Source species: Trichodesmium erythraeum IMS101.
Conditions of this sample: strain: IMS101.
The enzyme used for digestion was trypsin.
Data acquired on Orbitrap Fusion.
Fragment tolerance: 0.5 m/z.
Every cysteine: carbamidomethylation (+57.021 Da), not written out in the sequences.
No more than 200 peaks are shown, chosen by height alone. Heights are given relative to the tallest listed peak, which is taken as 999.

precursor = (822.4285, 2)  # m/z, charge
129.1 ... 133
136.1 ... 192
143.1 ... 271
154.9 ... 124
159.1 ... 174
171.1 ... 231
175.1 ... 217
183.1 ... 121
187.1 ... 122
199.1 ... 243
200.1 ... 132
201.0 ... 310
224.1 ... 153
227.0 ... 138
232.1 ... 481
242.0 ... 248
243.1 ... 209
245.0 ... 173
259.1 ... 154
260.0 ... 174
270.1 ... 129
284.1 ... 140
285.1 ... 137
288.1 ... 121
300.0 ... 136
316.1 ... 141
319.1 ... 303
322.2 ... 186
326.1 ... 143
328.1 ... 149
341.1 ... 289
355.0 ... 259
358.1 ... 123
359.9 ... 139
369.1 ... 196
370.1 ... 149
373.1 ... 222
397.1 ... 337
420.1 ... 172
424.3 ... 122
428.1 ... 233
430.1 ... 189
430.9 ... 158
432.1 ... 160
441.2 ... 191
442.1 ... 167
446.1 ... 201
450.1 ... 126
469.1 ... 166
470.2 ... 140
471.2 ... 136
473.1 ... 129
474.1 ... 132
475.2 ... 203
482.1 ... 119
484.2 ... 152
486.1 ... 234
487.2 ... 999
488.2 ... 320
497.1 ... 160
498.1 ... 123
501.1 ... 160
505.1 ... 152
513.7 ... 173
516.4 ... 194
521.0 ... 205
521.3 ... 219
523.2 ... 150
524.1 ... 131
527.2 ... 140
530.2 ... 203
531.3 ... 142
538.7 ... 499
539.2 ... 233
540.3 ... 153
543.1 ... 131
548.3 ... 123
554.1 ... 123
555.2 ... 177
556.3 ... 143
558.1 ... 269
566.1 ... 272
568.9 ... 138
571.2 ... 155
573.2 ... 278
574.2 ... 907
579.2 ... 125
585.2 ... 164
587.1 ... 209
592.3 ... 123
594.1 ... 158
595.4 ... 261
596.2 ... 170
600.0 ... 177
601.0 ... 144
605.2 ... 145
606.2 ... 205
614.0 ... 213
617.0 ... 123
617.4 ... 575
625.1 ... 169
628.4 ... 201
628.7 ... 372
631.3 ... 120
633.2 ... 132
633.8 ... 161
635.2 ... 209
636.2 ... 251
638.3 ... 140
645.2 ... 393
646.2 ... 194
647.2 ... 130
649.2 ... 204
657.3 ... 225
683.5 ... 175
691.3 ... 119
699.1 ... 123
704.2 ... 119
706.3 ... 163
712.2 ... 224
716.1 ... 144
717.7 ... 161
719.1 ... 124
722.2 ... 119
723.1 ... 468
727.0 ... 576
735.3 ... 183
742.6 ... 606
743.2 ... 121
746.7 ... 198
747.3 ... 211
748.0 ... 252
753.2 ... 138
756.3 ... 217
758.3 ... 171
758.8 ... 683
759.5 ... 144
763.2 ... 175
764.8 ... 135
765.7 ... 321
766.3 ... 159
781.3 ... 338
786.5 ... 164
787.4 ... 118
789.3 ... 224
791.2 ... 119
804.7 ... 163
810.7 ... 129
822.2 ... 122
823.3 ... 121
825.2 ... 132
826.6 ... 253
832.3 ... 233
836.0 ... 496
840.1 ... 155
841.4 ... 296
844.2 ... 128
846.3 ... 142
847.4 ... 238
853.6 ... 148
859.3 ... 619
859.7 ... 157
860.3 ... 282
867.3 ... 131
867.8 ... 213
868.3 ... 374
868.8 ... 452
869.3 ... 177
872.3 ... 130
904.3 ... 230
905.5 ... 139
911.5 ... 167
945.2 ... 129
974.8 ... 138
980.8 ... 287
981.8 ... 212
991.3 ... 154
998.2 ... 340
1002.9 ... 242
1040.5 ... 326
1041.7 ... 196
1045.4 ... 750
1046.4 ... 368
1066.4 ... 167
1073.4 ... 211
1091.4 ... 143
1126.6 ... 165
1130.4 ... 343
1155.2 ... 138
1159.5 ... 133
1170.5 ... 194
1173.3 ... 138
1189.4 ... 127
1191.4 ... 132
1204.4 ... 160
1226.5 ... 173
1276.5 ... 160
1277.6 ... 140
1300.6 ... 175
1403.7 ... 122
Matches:
1. GLEDAISVTIASPAGDK, probability 0.99
Precursor mass error: +0.6 ppm
Explained intensity: 17%
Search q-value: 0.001
Species: Trichodesmium erythraeum
Labelled peaks:
a2: 143.1
b2: 171.1
y2-NH3: 245.0
b3: 300.0
y3: 319.1
y4-NH3: 373.1
b4-H2O: 397.1
b5: 486.1
y5: 487.2
y5 isotope: 488.2
a6: 571.2
y6: 574.2
y7: 645.2
y7 isotope: 646.2
y8: 758.3
y9: 859.3
b9-H2O: 868.3
y11: 1045.4
y11 isotope: 1046.4